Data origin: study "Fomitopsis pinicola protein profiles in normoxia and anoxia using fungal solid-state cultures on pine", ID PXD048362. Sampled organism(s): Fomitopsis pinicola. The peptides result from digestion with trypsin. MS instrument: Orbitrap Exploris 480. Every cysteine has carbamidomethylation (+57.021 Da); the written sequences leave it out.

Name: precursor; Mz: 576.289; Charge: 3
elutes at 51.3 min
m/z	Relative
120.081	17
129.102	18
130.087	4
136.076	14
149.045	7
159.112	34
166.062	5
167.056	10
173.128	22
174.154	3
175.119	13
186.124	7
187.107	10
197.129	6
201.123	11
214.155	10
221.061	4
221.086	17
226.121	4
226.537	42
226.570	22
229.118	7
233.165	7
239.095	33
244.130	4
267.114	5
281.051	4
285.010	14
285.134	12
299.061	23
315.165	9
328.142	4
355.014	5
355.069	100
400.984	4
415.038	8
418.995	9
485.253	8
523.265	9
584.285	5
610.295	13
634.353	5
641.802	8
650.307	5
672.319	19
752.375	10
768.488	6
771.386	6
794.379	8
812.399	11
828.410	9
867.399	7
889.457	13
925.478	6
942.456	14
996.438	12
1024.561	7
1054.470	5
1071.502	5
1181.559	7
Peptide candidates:
#1 SVQIDLENGVCSHIR [99%]
Modified residues: only the fixed ones
Molecular formula: C71H119N23O25S
Monoisotopic mass: 1725.8468 Da
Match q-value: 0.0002
Peak assignments:
m/z 159.112: a2
m/z 672.319: y5
m/z 942.456: y8
m/z 175.119: y1
m/z 187.107: b2
m/z 828.410: y7
m/z 315.165: b3
m/z 771.386: y6
m/z 1054.470: y9-NH3
m/z 1071.502: y9
m/z 650.307: y11^2
m/z 584.285: y10-NH3^2